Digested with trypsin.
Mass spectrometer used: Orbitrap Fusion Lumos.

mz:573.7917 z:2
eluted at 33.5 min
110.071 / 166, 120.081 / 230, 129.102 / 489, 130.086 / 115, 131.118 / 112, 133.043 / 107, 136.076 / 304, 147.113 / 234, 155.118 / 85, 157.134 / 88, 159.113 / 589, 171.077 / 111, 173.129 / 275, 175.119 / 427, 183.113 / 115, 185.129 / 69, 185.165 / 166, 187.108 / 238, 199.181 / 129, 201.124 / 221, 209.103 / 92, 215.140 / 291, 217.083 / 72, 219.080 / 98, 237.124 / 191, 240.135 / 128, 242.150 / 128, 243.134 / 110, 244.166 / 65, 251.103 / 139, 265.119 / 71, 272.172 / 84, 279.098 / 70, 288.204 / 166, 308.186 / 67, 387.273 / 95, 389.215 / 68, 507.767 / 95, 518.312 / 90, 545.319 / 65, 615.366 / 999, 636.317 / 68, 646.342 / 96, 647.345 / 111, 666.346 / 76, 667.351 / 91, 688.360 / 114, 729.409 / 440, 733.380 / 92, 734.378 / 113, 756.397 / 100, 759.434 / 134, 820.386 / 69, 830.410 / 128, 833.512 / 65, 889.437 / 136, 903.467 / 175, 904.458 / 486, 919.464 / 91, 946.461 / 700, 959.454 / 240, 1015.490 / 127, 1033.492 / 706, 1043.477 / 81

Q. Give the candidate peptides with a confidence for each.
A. LSGC(+57.02)NPMVLR
Reliability: secure
Lower-ranked matches: none

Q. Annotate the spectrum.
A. 133.04 immonium C(cam); 173.13 a2; 175.12 y1; 183.11 b2-H2O; 201.12 b2; 240.14 b3-H2O; 288.20 y2; 308.19 y5++; 387.27 y3; 518.31 y4; 615.37 y5; 729.41 y6; 889.44 y7; 946.46 y8; 1015.49 y9-H2O; 1033.49 y9

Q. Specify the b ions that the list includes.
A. b2.

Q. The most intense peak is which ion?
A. Ion y5 is the peak at m/z 615.366: the last 5 residues (PMVLR), charge 1+.